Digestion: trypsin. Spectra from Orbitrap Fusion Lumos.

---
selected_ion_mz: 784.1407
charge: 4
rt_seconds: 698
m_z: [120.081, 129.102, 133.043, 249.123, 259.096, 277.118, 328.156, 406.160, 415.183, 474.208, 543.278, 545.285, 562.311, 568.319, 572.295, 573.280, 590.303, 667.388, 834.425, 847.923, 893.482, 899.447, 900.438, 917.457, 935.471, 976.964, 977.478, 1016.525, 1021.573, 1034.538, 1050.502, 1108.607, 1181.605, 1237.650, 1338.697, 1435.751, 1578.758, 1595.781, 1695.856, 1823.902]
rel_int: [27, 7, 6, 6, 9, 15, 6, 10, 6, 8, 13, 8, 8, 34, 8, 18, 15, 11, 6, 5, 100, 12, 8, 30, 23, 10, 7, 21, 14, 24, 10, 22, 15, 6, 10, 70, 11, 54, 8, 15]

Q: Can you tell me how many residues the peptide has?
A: 28 residues long.

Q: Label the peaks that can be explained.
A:
568.32  y5
667.39  y6
893.48  y8
1021.57  y9
1108.61  y10
1237.65  y11
1338.70  y12
1435.75  y13
1595.78  y14
847.92  y15^2
1823.90  y16
976.96  y17^2
1050.50  y18^2
590.30  b6
834.43  b8
935.47  b9
1034.54  b10
1181.61  b11
1578.76  y14-NH3
474.21  b5-NH3
572.30  b6-H2O
573.28  b6-NH3
917.46  b9-H2O
1016.53  b10-H2O
562.31  a6
249.12  int(FT)
277.12  int(FE)
406.16  int(FEE)
415.18  int(PTES)
543.28  int(PTESK)
120.08  F immonium
133.04  C(cam) immonium

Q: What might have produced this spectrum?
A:
- QAGPHVPFTVFEEVC(+57.02)PTESKPEVPQAPR (99%)

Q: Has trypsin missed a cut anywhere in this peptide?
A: No, none.